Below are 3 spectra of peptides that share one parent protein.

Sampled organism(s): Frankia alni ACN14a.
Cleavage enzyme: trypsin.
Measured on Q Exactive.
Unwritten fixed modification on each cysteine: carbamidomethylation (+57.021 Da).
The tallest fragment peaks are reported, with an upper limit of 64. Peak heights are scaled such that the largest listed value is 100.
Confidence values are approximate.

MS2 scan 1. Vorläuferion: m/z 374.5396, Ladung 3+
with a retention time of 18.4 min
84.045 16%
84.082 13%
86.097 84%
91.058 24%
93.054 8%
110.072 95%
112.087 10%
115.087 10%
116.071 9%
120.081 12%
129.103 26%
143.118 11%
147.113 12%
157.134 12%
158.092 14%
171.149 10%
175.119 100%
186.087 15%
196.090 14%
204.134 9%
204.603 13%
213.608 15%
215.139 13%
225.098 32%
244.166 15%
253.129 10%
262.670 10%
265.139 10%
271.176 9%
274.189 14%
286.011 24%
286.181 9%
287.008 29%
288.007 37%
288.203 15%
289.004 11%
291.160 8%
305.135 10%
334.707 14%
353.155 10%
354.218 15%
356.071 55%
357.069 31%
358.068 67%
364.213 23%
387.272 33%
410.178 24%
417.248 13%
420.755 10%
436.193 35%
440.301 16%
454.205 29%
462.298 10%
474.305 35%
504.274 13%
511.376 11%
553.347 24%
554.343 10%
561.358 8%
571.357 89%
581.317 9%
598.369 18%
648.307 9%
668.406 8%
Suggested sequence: HSQTPPSVLR - secure
Fragment ions: 84.05 imm(Q-NH3), 86.10 imm(L/I), 110.07 imm(H), 112.09 imm(R-NH3), 158.09 y1-NH3, 175.12 y1, 225.10 b2, 271.18 y2-NH3, 286.18 y5^2+, 288.20 y2, 334.71 y6^2+, 353.16 b3, 387.27 y3, 436.19 b4-H2O, 454.21 b4, 474.31 y4, 553.35 y5-H2O, 571.36 y5, 648.31 b6, 668.41 y6

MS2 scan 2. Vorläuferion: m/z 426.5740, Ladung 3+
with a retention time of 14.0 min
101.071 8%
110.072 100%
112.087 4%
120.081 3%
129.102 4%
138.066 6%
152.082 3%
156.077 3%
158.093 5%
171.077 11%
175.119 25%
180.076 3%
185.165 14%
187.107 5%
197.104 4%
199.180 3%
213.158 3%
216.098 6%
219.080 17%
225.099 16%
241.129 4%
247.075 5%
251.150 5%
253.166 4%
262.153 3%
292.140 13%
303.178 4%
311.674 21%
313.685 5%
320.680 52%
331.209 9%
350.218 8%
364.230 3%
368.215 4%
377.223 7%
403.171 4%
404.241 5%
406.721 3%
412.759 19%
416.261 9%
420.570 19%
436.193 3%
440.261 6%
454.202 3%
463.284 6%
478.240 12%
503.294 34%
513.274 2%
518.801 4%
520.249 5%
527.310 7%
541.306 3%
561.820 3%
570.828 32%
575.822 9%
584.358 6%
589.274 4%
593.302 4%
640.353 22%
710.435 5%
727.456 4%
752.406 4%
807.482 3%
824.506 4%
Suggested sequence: HSQTPPSVLRR - secure
Fragment ions: 101.07 imm(Q), 110.07 imm(H), 112.09 imm(R-NH3), 158.09 y1-NH3, 175.12 y1, 185.17 internal VL-CO, 187.11 internal SV, 197.10 a2, 213.16 internal VL, 216.10 internal SQ, 225.10 b2, 364.23 y6^2+, 404.24 y7-NH3^2+, 412.76 y7^2+, 420.57 p-H2O^3+, 436.19 b4-H2O, 454.20 b4, 463.28 y8^2+, 518.80 y9-NH3^2+, 527.31 y9^2+, 561.82 y10-H2O^2+, 570.83 y10^2+, 710.44 y6-NH3, 727.46 y6, 807.48 y7-NH3, 824.51 y7

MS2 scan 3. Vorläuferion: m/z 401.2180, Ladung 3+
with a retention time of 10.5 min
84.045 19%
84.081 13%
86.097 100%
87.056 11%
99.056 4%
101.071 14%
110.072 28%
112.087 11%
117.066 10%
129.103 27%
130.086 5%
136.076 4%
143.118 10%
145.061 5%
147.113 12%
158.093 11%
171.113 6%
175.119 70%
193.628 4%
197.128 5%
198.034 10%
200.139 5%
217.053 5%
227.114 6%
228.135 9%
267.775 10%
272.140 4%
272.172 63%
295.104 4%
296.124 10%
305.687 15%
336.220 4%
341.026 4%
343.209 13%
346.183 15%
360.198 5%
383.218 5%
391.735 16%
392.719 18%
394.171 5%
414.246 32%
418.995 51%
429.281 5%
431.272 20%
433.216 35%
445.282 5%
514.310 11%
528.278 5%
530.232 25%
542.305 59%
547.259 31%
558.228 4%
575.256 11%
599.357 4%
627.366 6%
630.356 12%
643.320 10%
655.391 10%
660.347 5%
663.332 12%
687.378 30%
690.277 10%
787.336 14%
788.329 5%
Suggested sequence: SRVAQLNSGNR - secure
Fragment ions: 84.05 imm(Q-NH3), 86.10 imm(L/I), 87.06 imm(N), 101.07 imm(Q), 112.09 imm(R-NH3), 117.07 internal SG-CO, 143.12 internal VA-CO, 145.06 internal SG, 158.09 y1-NH3, 171.11 internal VA, 175.12 y1, 200.14 internal LN-CO, 227.11 b2-NH3, 228.14 internal LN, 343.21 b3, 346.18 y3, 414.25 b4, 433.22 y4, 514.31 a5, 530.23 y5-NH3, 542.31 b5, 547.26 y5, 643.32 y6-NH3, 655.39 b6, 660.35 y6

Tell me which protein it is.
Dioxygenase component, beta subunit (FRAAL3401, Q0RKB3).

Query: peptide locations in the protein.
SRVAQLNSGNR (82-92), HSQTPPSVLR (93-102), HSQTPPSVLRR (93-103).

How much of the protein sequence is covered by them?
Residue count: 22 covered of 174 total (13%).